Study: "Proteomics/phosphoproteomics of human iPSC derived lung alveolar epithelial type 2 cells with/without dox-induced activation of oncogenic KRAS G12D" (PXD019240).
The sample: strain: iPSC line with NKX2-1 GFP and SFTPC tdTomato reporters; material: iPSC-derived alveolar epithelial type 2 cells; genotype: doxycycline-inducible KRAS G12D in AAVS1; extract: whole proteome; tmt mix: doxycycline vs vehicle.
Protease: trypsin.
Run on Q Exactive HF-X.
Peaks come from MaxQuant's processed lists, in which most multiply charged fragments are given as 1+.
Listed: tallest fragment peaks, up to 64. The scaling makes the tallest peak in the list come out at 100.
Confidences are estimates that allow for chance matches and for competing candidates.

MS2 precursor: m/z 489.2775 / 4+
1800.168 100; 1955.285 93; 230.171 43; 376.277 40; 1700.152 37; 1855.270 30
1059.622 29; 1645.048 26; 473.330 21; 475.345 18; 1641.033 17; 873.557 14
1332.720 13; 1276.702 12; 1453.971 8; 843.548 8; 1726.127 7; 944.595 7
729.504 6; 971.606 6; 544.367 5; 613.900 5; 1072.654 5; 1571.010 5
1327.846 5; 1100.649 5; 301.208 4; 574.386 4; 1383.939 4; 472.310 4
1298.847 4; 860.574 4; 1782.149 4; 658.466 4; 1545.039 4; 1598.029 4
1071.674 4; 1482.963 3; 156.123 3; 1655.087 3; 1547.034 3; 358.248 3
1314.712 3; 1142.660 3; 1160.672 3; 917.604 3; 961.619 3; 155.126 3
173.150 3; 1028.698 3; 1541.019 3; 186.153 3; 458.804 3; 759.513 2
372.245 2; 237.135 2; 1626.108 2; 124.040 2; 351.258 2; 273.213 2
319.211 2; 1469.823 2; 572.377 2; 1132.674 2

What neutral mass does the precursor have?
It is 1953.081 Da, since (m/z − 1.00728) × 4 gives that value.

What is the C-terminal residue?
That is lysine (K).

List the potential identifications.
[TMT6plex]-AK[TMT6plex]TNADTDGM[Oxidation]VK[TMT6plex]
Estimated confidence: 99%
Other candidates: n/a

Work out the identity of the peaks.
230.171 tag ion; 273.213 a1; 301.208 b1; 376.277 y1; 475.345 y2; 658.466 b2; 759.513 b3; 873.557 b4; 944.595 b5; 1059.622 b6; 1132.674 a7; 1142.660 b7-H2O; 1160.672 b7; 1314.712 b9-H2O; 1332.720 b9

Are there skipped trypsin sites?
1 skipped, after K2.

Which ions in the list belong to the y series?
y1 and y2.